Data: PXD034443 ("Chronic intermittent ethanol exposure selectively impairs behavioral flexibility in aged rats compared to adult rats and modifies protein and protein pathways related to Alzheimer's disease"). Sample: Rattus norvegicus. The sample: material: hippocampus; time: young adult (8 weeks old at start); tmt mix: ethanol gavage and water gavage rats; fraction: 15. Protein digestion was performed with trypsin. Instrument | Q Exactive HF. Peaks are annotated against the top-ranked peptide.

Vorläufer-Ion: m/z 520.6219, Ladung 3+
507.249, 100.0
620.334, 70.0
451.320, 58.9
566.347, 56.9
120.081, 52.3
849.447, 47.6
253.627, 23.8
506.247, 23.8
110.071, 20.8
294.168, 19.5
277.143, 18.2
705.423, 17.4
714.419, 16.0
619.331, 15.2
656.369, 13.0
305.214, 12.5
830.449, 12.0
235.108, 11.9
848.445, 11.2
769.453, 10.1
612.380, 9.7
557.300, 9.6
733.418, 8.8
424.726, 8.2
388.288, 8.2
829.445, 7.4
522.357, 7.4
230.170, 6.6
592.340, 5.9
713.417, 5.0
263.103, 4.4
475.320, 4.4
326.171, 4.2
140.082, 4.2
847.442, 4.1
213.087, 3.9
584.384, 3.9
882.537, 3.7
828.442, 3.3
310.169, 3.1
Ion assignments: imm. H (110.071), imm. F (120.081), PD internal (213.087), DF-CO internal (235.108), b4^2+ (253.627), DF internal (263.103), b2-NH3 (277.143), b2 (294.168), cleaved tag (305.214), b5^2+ (310.169), PDL internal (326.171), y1 (451.320), b4 (506.247), y2 (566.347), b5 (619.331), y3 (713.417), y4 (828.442), b7 (847.442)
Likeliest peptide: HRPDLIDFDK(+304.21) (99%)
Modifications: a TMTpro tag on K10; Chemical formula: C64[13C]7H111N17[15N]2O20; Calculated monoisotopic mass: 1558.8428 Da; Explained intensity: 47%; Bonds covered: 7 of 9; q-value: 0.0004; Measured neutral mass: 1558.844 Da; Order not fixed by the main ion series: H1-R2, P3-D4